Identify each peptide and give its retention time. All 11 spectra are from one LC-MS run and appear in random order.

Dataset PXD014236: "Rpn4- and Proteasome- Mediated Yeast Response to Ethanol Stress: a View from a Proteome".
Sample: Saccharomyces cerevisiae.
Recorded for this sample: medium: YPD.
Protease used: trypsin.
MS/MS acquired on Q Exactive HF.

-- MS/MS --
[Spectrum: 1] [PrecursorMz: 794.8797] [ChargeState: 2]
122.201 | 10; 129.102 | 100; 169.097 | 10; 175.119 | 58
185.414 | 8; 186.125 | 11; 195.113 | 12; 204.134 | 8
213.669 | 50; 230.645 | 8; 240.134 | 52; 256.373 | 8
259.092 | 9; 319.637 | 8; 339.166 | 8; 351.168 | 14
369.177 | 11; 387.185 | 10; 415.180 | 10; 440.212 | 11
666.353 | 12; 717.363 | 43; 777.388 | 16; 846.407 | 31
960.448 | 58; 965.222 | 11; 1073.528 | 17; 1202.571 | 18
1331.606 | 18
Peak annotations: 175.119 = y1 | 960.448 = y8 | 240.134 = b2-H2O | 717.363 = y6 | 846.407 = y7 | 1202.571 = y10 | 1331.606 = y11 | 1073.528 = y9 | 369.177 = b3-H2O | 387.185 = b3 | 259.092 = EE internal
Best hit: EKEELNENSNNIR, secure, 99%
Eluted at 25.6 min

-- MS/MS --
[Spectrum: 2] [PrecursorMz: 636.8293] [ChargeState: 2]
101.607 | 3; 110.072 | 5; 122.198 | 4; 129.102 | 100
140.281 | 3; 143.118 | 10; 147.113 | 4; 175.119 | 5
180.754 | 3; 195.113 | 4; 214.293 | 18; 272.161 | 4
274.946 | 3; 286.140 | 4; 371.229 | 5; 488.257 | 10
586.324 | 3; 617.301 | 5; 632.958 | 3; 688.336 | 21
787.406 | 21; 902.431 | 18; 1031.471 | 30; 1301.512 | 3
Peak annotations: 1031.471 = y9 | 787.406 = y7 | 688.336 = y6 | 902.431 = y8 | 488.257 = y4 | 371.229 = b3 | 617.301 = y5 | 175.119 = y1 | 286.140 = DVA internal
Best hit: LKEDVAEQQGR, secure, 98%
Eluted at 22.3 min

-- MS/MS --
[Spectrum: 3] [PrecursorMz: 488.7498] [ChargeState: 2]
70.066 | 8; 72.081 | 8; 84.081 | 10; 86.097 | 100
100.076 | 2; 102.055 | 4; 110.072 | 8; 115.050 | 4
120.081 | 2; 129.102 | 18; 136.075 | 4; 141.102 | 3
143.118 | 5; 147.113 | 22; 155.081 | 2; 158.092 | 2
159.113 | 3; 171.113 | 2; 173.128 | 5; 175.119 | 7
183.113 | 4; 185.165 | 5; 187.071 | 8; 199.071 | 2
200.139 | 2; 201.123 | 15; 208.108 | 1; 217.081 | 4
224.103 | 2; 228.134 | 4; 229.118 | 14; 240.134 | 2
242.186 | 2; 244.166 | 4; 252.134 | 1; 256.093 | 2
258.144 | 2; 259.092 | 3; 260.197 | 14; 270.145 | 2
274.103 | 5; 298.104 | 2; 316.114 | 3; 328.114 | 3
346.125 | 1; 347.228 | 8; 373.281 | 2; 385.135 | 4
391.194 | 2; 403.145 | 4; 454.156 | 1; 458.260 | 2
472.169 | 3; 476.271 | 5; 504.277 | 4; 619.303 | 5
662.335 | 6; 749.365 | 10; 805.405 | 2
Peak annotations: 86.097 = L/I immonium | 147.113 = y1 | 129.102 = y1-H2O | 201.123 = LS internal | 260.197 = y2 | 84.081 = K-NH3 immonium | 749.365 = y7 | 347.228 = y3 | 187.071 = GE internal | 662.335 = y6 | 143.118 = GL-CO internal | 274.103 = SGE internal | 173.128 = LS-CO internal | 476.271 = y4 | 102.055 = E immonium | 228.134 = b3 | 115.050 = b2 | 403.145 = SGEE internal | 183.113 = LS-H2O internal | 217.081 = ES internal | 259.092 = EE internal | 328.114 = EES-H2O internal | 316.114 = GEE internal | 200.139 = a3 | 258.144 = GLS internal | 199.071 = ES-H2O internal | 242.186 = y2-H2O | 256.093 = SGE-H2O internal | 298.104 = GEE-H2O internal | 240.134 = GLS-H2O internal | 458.260 = y4-H2O | 171.113 = GL internal | 346.125 = EES internal
Best hit: GGLSGEESIK, secure, 99%
Eluted at 31.2 min

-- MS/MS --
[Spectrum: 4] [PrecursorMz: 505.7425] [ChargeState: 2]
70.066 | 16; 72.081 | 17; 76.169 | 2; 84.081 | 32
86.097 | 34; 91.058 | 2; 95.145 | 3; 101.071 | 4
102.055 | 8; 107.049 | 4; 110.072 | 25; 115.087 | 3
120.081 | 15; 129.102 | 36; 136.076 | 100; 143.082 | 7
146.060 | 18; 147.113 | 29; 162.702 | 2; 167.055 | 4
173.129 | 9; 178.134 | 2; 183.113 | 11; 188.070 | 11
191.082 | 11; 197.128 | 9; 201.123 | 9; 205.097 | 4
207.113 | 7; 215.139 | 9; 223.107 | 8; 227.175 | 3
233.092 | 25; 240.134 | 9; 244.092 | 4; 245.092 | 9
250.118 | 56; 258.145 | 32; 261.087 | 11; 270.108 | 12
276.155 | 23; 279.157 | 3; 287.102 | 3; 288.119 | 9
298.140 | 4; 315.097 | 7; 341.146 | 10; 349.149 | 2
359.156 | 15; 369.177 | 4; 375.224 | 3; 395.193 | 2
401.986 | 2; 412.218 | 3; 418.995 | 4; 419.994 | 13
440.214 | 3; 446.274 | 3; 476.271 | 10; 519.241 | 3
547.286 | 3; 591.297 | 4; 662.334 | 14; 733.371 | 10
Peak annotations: 136.076 = Y immonium | 250.118 = a2 | 129.102 = y1-H2O | 84.081 = K-NH3 immonium | 258.145 = y2-H2O | 147.113 = y1 | 276.155 = y2 | 72.081 = V immonium | 359.156 = AADT internal | 662.334 = y6 | 270.108 = ADT-H2O internal | 261.087 = b2-NH3 | 183.113 = TV-H2O internal | 476.271 = y4 | 733.371 = y7 | 288.119 = ADT internal | 173.129 = TV-CO internal | 201.123 = TV internal | 102.055 = E immonium | 143.082 = AA internal | 591.297 = y5 | 375.224 = y3 | 115.087 = AA-CO internal | 349.149 = b3
Best hit: NYAADTVEK, secure, 99%
Eluted at 27.4 min

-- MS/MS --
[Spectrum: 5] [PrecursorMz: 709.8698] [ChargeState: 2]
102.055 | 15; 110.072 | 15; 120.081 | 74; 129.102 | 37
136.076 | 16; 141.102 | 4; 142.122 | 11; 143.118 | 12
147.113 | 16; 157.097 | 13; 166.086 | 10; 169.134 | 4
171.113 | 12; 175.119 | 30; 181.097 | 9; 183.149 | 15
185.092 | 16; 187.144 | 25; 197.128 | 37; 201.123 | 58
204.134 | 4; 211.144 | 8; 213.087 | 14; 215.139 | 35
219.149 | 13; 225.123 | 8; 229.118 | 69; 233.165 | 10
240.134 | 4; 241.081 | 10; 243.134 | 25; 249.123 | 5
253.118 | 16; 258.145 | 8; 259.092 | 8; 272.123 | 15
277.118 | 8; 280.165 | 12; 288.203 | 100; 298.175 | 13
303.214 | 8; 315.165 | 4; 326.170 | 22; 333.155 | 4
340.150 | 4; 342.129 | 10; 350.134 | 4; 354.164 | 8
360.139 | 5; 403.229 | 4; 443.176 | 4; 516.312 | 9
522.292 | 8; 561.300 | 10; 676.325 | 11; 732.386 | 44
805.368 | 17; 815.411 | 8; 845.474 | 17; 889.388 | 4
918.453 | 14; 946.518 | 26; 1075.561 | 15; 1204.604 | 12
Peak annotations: 288.203 = y2 | 732.386 = y6 | 197.128 = b2-H2O | 215.139 = b2 | 175.119 = y1 | 946.518 = y8 | 187.144 = a2 | 326.170 = b3-H2O | 845.474 = y7 | 102.055 = E immonium | 1075.561 = y9 | 1204.604 = y10 | 342.129 = TEE-H2O internal | 516.312 = y4 | 360.139 = TEE internal | 403.229 = y3
Best hit: ITEETLSEIDLR, secure, 99%
Eluted at 68.4 min

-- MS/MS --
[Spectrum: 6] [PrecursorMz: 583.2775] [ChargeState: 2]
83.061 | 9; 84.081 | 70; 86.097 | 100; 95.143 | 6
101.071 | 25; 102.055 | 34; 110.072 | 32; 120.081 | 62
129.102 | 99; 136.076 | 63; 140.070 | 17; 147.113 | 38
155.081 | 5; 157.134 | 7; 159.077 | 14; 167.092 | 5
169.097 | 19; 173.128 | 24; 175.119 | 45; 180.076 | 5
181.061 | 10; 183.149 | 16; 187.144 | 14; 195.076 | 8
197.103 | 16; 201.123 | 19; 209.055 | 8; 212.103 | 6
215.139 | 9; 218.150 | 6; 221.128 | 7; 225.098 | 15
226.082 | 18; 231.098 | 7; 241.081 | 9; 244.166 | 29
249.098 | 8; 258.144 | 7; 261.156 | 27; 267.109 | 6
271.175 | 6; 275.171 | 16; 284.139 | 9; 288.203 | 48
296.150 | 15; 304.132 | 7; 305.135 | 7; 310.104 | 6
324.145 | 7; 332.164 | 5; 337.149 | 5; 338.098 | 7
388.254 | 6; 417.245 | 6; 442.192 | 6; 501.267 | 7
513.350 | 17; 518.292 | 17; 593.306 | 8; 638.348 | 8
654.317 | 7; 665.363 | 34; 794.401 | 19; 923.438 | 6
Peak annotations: 86.097 = L/I immonium | 120.081 = F immonium | 288.203 = y2 | 175.119 = y1 | 665.363 = y5 | 102.055 = E immonium | 101.071 = a1 | 794.401 = y6 | 226.082 = b2-NH3 | 518.292 = y4 | 225.098 = b2-H2O | 501.267 = y4-NH3 | 271.175 = y2-NH3 | 923.438 = y7 | 417.245 = y3
Best hit: QNEEFTEIR, secure, 99%
Eluted at 42.6 min

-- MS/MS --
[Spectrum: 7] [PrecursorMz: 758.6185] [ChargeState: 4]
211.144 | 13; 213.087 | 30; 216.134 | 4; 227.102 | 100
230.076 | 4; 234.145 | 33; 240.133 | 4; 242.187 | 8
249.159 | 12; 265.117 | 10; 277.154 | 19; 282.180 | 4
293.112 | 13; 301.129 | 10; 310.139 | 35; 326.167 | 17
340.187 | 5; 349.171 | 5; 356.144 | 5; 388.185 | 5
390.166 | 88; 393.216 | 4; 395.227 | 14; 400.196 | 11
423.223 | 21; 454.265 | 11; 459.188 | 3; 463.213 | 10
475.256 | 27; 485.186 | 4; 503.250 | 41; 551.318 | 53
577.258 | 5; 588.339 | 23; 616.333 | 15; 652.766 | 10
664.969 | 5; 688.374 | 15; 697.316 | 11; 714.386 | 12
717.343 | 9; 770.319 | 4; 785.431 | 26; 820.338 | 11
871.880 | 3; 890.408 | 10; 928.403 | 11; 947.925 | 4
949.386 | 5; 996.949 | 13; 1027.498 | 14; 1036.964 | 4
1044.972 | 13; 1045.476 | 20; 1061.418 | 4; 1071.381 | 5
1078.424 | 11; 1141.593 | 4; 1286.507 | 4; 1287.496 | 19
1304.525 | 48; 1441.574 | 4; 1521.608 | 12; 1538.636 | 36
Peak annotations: 390.166 = PEY internal | 551.318 = PPDLK internal | 1304.525 = y11 | 503.250 = LPEY internal | 1538.636 = y13 | 310.139 = PPD internal | 234.145 = y2 | 423.223 = LPPD internal | 1045.476 = y18(2+) iso1 | 1287.496 = y11-NH3 | 616.333 = PEYLL internal | 688.374 = PDLKPH internal | 1044.972 = y18(2+) | 1521.608 = y13-NH3 | 820.338 = y7 | 1078.424 = y9 | 454.265 = PDLK internal | 890.408 = y15(2+) | 463.213 = y4 | 652.766 = y11(2+) | 717.343 = b6 | 577.258 = y5 | 340.187 = LPE internal | 949.386 = y8 | 349.171 = y3 | 356.144 = PEE internal | 216.134 = y2-H2O | 485.186 = PEEE internal | 1286.507 = y11-H2O | 947.925 = y16(2+) | 1441.574 = y12
Best hit: VDLPEYLLPPDLKPHPEEENENNDSK, secure, 99%
Eluted at 79.2 min

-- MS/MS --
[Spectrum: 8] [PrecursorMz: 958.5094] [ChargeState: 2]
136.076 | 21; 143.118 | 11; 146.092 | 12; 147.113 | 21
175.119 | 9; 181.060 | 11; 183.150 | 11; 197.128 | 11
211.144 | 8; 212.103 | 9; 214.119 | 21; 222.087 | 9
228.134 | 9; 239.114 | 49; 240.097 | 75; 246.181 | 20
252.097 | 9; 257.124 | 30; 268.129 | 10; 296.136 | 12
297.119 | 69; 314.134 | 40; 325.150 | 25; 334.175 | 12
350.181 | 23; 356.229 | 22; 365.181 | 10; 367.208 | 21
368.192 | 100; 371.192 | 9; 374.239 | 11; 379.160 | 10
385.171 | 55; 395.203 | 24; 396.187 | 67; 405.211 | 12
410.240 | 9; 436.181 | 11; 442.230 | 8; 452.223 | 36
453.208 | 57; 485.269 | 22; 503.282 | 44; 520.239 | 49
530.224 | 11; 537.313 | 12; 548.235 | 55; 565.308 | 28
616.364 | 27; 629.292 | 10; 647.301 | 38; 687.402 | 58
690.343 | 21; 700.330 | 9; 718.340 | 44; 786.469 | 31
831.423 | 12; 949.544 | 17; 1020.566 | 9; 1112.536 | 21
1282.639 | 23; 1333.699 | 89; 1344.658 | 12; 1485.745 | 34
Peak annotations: 1333.699 = y12 | 240.097 = b2-NH3 | 297.119 = b3-NH3 | 396.187 = b4-NH3 | 687.402 = y6 | 453.208 = b5-NH3 | 548.235 = PTDAY internal | 385.171 = PTDA internal | 239.114 = b2-H2O | 503.282 = y4 | 314.134 = PTD internal | 647.301 = PTDAYV internal | 452.223 = b5-H2O | 786.469 = y7 | 257.124 = b2 | 565.308 = b6-H2O | 616.364 = y5 | 395.203 = b4-H2O | 1282.639 = b13-H2O | 356.229 = y3-H2O | 485.269 = y4-H2O | 1112.536 = b11-H2O | 214.119 = GVG internal | 147.113 = y1 | 136.076 = Y immonium | 246.181 = y2 | 405.211 = AYVA internal | 334.175 = AYV internal | 296.136 = b3-H2O | 374.239 = y3 | 183.150 = LP-CO internal | 1020.566 = y9 | 228.134 = QV internal | 371.192 = IEQ internal | 442.230 = AIEQ internal | 211.144 = LP internal
Best hit: QQGVGLPTDAYVAIEQVK, secure, 99%
Eluted at 81.7 min

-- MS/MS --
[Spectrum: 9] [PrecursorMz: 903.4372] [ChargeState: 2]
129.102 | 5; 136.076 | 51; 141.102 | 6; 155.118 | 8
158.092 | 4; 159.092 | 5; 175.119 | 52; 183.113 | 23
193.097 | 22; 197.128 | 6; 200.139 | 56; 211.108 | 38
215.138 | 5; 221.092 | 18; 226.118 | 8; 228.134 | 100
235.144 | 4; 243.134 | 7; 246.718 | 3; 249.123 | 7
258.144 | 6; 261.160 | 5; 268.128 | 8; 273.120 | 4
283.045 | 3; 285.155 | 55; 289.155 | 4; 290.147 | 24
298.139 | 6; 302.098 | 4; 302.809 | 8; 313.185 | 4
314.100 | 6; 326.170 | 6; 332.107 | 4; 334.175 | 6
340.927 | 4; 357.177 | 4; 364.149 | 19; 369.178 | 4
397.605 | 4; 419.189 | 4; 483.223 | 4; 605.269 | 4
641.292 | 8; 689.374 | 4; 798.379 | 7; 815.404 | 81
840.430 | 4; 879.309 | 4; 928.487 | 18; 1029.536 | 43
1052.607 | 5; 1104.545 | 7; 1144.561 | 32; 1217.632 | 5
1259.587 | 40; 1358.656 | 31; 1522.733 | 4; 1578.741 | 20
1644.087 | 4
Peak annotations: 228.134 = b2 | 815.404 = y6 | 200.139 = a2 | 285.155 = b3 | 175.119 = y1 | 136.076 = Y immonium | 1029.536 = y8 | 1259.587 = y10 | 211.108 = b2-NH3 | 1144.561 = y9 | 1358.656 = y11 | 290.147 = y2 | 193.097 = GY-CO internal | 1578.741 = y13 | 928.487 = y7 | 221.092 = GY internal | 641.292 = PLWED internal | 268.128 = b3-NH3 | 798.379 = y6-NH3 | 334.175 = LGY internal | 314.100 = DDT-H2O internal | 197.128 = TL-H2O internal | 159.092 = W immonium | 215.138 = TL internal | 419.189 = y3 | 605.269 = y4 | 273.120 = y2-NH3 | 158.092 = y1-NH3 | 332.107 = DDT internal
Best hit: NLGYVDDTLPLWEDR, secure, 99%
Eluted at 92.7 min

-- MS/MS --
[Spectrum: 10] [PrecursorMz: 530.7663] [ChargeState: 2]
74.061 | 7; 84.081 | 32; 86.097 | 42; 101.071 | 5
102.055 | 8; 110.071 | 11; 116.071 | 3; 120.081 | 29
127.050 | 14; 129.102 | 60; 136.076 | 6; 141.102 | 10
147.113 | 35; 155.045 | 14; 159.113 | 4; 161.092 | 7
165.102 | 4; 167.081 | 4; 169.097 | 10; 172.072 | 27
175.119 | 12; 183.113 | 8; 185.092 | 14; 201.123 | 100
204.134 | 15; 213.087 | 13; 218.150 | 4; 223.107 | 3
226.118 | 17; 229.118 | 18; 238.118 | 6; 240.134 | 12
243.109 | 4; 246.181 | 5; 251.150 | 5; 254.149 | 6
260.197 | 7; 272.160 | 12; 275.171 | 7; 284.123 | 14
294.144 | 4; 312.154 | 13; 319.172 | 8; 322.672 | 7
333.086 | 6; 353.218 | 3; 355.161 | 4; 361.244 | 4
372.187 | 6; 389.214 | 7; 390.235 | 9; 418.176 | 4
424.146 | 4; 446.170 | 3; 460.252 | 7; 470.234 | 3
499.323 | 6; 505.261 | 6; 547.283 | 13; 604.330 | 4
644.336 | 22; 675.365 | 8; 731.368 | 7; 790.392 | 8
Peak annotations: 201.123 = a2 | 129.102 = y1-H2O | 86.097 = L/I immonium | 147.113 = y1 | 84.081 = K-NH3 immonium | 644.336 = y7 | 229.118 = b2 | 547.283 = y6 | 312.154 = b3-H2O | 460.252 = y5 | 275.171 = y3 | 74.061 = T immonium | 322.672 = y7(2+) | 731.368 = y8 | 389.214 = y4 | 372.187 = y4-NH3 | 243.109 = ANG internal | 218.150 = y2
Best hit: DLTSPSANGAK, secure, 99%
Eluted at 28.7 min

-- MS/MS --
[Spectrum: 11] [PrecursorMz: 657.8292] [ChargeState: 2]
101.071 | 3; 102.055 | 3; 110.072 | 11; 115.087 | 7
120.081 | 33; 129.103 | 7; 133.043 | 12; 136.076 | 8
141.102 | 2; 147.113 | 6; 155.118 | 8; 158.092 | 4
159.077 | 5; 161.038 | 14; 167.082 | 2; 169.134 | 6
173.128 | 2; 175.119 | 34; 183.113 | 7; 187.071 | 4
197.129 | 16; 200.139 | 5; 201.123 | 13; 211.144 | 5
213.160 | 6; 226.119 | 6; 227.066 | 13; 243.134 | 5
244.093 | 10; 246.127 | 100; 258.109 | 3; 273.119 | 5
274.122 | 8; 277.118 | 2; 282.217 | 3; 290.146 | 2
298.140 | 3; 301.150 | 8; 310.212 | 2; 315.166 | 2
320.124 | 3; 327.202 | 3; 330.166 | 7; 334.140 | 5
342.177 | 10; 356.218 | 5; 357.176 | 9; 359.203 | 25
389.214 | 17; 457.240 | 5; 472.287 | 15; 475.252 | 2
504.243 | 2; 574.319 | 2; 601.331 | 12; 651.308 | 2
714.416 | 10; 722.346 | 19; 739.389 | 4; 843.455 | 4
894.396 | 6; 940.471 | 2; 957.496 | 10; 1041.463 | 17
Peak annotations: 175.119 = y1 | 359.203 = y3 | 472.287 = y4 | 227.066 = b2-H2O | 601.331 = y5 | 714.416 = y6 | 957.496 = y8 | 342.177 = y3-NH3 | 357.176 = INE internal | 330.166 = a3 | 356.218 = IEI internal | 843.455 = y7 | 158.092 = y1-NH3 | 102.055 = a1 | 940.471 = y8-NH3
Best hit: [Acetyl]-SDINEIEIPSR, secure, 99%
Eluted at 78.4 min